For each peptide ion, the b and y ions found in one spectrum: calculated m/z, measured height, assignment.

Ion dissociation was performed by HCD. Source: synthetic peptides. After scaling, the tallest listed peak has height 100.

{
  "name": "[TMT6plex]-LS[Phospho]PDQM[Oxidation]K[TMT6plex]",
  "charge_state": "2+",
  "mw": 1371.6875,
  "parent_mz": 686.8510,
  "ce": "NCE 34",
  "ms2": [[343.2543,69,"b1+"],[376.2757,77,"y1+"],[510.2526,64,"b2+"],[523.3112,13,"y2+"],[651.3697,73,"y3+"],[722.3323,57,"b4+"],[766.3967,10,"y4+"],[850.3909,11,"b5+"],[863.4494,100,"y5+"]]
}

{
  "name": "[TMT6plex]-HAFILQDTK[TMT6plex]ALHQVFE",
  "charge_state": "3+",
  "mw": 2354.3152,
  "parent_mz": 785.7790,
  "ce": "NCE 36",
  "ms2": [[148.0604,15,"y1+"],[293.1710,15,"b3++"],[295.1288,35,"y2+"],[349.7130,27,"b4++"],[367.2291,46,"b1+"],[406.2550,15,"b5++"],[438.2662,38,"b2+"],[470.2843,15,"b6++"],[527.7978,15,"b7++"],[585.3347,69,"b3+"],[698.4187,65,"b4+"],[756.9506,50,"b9++"],[792.4691,92,"b10++"],[811.5027,35,"b5+"],[849.0112,100,"b11++"],[917.5406,23,"b12++"],[1054.5883,15,"b7+"]]
}

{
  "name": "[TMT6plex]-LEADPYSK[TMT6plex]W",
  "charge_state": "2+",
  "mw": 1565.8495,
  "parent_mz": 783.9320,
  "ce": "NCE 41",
  "ms2": [[343.2543,32,"b1+"],[472.2969,47,"b2+"],[543.3340,18,"b3+"],[562.3550,15,"y2+"],[649.3871,19,"y3+"],[658.3609,100,"b4+"],[681.8871,1,"b8++"],[755.4137,5,"b5+"],[812.4504,5,"y4+"],[909.5032,46,"y5+"],[918.4770,5,"b6+"],[1005.5090,2,"b7+"],[1024.5302,2,"y6+"],[1095.5673,2,"y7+"],[1224.6099,3,"y8+"]]
}

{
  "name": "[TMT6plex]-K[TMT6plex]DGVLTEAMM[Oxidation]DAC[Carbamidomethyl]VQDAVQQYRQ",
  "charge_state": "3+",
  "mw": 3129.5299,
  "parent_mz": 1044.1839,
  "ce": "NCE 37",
  "ms2": [[147.0764,6,"y1+"],[294.2177,2,"b1++"],[303.1775,12,"y2+"],[351.7312,37,"b2++"],[380.2419,9,"b3++"],[429.7761,23,"b4++"],[466.2408,14,"y3+"],[486.3181,33,"b5++"],[536.8420,26,"b6++"],[594.2994,19,"y4+"],[601.3633,99,"b7++"],[636.8818,100,"b8++"],[702.4020,31,"b9++"],[722.3580,29,"y5+"],[759.4765,6,"b3+"],[775.9197,7,"b10++"],[821.4265,17,"y6+"],[833.4332,30,"b11++"],[858.5449,18,"b4+"],[868.9518,12,"b12++"],[892.4636,51,"y7+"],[948.9671,4,"b13++"],[971.6290,13,"b5+"],[1007.4905,25,"y8+"],[1072.6766,5,"b6+"],[1135.5491,31,"y9+"],[1201.7192,12,"b7+"],[1234.6174,18,"y10+"],[1272.7563,12,"b8+"],[1394.6481,17,"y11+"],[1403.7969,2,"b9+"],[1465.6852,9,"y12+"],[1580.7122,5,"y13+"]]
}

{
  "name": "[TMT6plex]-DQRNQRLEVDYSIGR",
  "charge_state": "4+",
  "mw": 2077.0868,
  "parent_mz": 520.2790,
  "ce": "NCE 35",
  "ms2": [[175.1190,8,"y1+"],[232.1404,6,"y2+"],[315.1821,2,"b3++"],[343.1913,3,"b6+++"],[345.1971,91,"b1+"],[372.2035,1,"b4++"],[423.9002,5,"b8+++"],[432.2565,12,"y4+"],[495.2654,22,"b10+++"],[549.6198,2,"b11+++"],[578.6396,100,"y14+++"],[595.3198,15,"y5+"],[635.3323,1,"b14+++"],[710.3468,4,"y6+"],[725.3759,3,"y12++"],[742.3943,1,"b10++"],[809.4152,2,"y7+"]]
}

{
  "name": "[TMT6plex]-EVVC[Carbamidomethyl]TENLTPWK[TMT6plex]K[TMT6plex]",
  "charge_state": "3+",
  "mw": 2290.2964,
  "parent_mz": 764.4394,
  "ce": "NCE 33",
  "ms2": [[359.2128,29,"b1+"],[367.2704,2,"y2++"],[376.2757,25,"y1+"],[458.2812,37,"b2+"],[460.3101,1,"y3++"],[508.8365,100,"y4++"],[557.3496,37,"b3+"],[559.3604,27,"y5++"],[615.9023,10,"y6++"],[672.9238,14,"y7++"],[717.3802,28,"b4+"],[733.5336,13,"y2+"],[737.4451,5,"y8++"],[787.9689,7,"y9++"],[818.4280,17,"b5+"],[867.9843,11,"y10++"],[917.5185,14,"y11++"],[947.4705,28,"b6+"],[958.5212,6,"b12++"],[967.0527,8,"y12++"],[1016.6657,99,"y4+"],[1061.5134,37,"b7+"],[1117.7134,20,"y5+"],[1174.5975,14,"b8+"],[1230.7975,2,"y6+"],[1275.6453,14,"b9+"],[1344.8403,2,"y7+"],[1372.6980,2,"b10+"],[1574.9307,1,"y9+"]]
}